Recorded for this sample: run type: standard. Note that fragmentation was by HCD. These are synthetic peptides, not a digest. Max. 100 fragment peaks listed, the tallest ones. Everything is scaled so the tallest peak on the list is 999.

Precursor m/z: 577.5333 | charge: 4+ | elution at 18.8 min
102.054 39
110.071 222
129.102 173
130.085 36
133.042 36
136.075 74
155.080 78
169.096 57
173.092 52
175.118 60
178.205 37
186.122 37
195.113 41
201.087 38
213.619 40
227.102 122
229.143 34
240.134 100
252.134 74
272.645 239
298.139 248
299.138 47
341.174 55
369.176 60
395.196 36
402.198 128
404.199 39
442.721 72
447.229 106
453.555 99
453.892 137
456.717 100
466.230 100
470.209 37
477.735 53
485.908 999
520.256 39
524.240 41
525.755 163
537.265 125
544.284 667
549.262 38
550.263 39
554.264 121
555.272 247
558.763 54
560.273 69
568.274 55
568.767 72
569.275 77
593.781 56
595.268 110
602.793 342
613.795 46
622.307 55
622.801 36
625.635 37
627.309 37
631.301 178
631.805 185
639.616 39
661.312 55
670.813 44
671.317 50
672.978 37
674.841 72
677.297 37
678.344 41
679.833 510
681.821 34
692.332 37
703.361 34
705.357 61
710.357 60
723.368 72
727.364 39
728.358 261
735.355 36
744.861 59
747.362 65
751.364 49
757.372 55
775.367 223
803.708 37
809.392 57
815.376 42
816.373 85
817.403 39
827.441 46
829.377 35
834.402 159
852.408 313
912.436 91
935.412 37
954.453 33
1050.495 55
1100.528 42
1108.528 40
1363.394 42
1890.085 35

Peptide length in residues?
25 amino acid residues.

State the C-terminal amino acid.
R, that is, arginine.

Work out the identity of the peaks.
{"175.118": "y1 +R", "447.229": "y5", "544.284": "y6 +P", "272.645": "y6++", "341.174": "y7++ +H", "809.392": "y9 +GA", "1050.495": "y12 +PGS", "525.755": "y12++", "554.264": "y13++ +G", "602.793": "y14++ +P", "402.198": "y14+++", "631.301": "y15++ +G", "679.833": "y16++ +P", "453.555": "y16+++", "728.358": "y17++ +P", "485.908": "y17+++", "912.436": "y21++", "555.272": "b5", "723.368": "b7 +PA", "852.408": "b8 +E", "735.355": "y8-NH3", "593.781": "y14-H2O++", "622.307": "y15-H2O++", "622.801": "y15-NH3++", "671.317": "y16-NH3++", "240.134": "b2-H2O", "169.096": "b3-H2O++", "466.230": "b4-H2O", "537.265": "b5-H2O", "705.357": "b7-H2O", "834.402": "b8-H2O", "102.054": "a1", "155.080": "PG internal", "173.092": "EA-CO internal", "195.113": "PP internal", "201.087": "EA internal", "227.102": "PE internal", "252.134": "PPG internal", "298.139": "PEA internal", "369.176": "EAPA internal", "549.262": "PAEPPG internal", "595.268": "PEAPAE internal", "110.071": "immonium H", "453.892": "y16+++ isotope", "631.805": "y15++ isotope"}

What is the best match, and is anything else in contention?
EKPEAPAEPPGPGPGSGAHPGGSAR
Certainty: 99%
Also possible: none